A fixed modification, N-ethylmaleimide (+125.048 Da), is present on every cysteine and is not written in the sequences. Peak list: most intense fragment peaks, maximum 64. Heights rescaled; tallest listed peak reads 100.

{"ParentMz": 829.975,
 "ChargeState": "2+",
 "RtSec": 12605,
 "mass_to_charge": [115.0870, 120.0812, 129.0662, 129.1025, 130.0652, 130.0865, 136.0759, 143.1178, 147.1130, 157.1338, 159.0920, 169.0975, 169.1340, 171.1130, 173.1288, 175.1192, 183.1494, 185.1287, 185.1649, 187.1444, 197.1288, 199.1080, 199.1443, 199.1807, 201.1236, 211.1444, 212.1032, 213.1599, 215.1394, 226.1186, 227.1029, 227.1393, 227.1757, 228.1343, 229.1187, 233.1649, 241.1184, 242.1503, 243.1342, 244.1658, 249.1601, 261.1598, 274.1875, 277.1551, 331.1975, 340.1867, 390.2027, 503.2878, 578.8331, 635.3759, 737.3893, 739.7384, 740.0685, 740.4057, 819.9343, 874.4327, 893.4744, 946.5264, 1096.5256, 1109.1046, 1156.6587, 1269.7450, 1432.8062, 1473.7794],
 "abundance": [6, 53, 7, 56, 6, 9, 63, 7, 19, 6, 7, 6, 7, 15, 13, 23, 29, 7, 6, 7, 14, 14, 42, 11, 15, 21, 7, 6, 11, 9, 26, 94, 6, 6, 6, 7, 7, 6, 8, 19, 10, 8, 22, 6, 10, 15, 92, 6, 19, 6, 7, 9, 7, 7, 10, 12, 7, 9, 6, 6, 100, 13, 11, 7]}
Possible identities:
1. [Delta:H(2)C(2)]-SLYLPLTQVEATAVK: 35%
2. another sequence or form: 65%
Observed mass: 1657.935 Da
Marked peaks:
y1: 147.1130
y9: 946.5264
y11: 1156.6587
y11²⁺: 578.8331
y12: 1269.7450
y12²⁺: 635.3759
y13: 1432.8062
b2: 227.1393
b3: 390.2027
b4: 503.2878
y1-H2O: 129.1025
y1-NH3: 130.0865
a2: 199.1443
int. AV-CO: 143.1178
int. AV: 171.1130
int. LP-CO: 183.1494
int. LT-CO: 187.1444
int. LT-H2O: 197.1288
int. VE-CO: 201.1236
int. LP: 211.1444
int. LT: 215.1394
int. QV: 228.1343
int. VE: 229.1187
int. LY-CO: 249.1601
int. LY: 277.1551
immonium Y: 136.0759

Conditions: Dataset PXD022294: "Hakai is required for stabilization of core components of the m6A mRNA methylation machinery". Biological source: Drosophila melanogaster. Sample conditions: strain: S2R+; material: cells; genotype: control knockdown (lacZ dsRNA). Peptides were generated by digestion with trypsin. Spectra were acquired by HCD fragmentation; the instrument was Q Exactive Plus.